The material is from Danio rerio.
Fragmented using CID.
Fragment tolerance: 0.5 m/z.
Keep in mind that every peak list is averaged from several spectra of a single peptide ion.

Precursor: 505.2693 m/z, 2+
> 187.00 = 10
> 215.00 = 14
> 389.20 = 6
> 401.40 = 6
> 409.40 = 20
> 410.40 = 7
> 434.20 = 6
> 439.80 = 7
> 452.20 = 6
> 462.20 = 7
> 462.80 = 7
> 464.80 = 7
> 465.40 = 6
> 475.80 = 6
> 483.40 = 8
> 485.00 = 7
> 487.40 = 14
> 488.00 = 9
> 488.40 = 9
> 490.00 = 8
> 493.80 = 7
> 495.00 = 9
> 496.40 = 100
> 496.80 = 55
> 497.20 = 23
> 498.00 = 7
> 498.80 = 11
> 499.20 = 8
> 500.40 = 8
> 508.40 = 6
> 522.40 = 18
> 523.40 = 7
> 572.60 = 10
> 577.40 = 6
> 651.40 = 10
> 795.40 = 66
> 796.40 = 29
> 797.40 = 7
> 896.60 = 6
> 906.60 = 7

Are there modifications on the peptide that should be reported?
None.

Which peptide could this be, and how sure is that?
LTGSEIYAR, high

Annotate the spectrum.
409.40 -> y3; 522.40 -> y4; 651.40 -> y5; 795.40 -> y7; 896.60 -> y8; 215.00 -> b2; 187.00 -> a2; 496.40 -> p-H2O²⁺; 410.40 -> y3 isotope; 523.40 -> y4 isotope; 796.40 -> y7 isotope

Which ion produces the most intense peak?
For m/z 496.40, the assignment is p-H2O²⁺: the whole peptide after loss of water.

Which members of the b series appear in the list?
b2.